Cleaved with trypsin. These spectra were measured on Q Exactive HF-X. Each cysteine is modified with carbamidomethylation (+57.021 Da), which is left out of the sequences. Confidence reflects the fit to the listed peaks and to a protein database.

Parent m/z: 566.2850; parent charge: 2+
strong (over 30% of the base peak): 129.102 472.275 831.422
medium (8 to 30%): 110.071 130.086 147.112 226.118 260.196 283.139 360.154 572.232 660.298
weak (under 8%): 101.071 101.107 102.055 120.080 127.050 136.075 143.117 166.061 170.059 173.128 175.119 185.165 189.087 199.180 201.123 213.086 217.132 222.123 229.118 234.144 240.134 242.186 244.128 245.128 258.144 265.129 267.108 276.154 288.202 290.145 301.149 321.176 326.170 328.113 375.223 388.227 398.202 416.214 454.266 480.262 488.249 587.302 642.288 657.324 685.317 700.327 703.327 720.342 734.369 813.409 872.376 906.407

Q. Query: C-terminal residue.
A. That is lysine (K).

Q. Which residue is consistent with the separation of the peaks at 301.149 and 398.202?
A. Observed 97.053, residue mass 97.053, matched to proline (P).

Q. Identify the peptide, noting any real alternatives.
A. {"GDKPFDPDLK": "very strong, 99%"}

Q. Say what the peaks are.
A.
* 129.102 = y(1)-H2O
* 472.275 = y(4)
* 831.422 = y(7)
* 260.196 = y(2)
* 147.112 = y(1)
* 130.086 = y(1)-NH3
* 360.154 = int PFD
* 572.232 = int PFDPD
* 660.298 = b(6)
* 283.139 = b(3)-H2O
* 213.086 = int DP
* 326.170 = int PDL
* 872.376 = b(8)
* 685.317 = int PFDPDL
* 734.369 = y(6)
* 244.128 = int DK
* 587.302 = y(5)
* 120.080 = Imm-F
* 242.186 = y(2)-H2O
* 454.266 = y(4)-H2O
* 201.123 = int DL-CO
* 488.249 = int DKPF
* 375.223 = y(3)
* 328.113 = int DPD
* 642.288 = b(6)-H2O
* 217.132 = int PF-CO
* 416.214 = y(7) 2+
* 480.262 = y(8) 2+
* 245.128 = int PF
* 813.409 = y(7)-H2O
* 101.107 = Imm-K
* 398.202 = b(4)
* 301.149 = b(3)
* 229.118 = int DL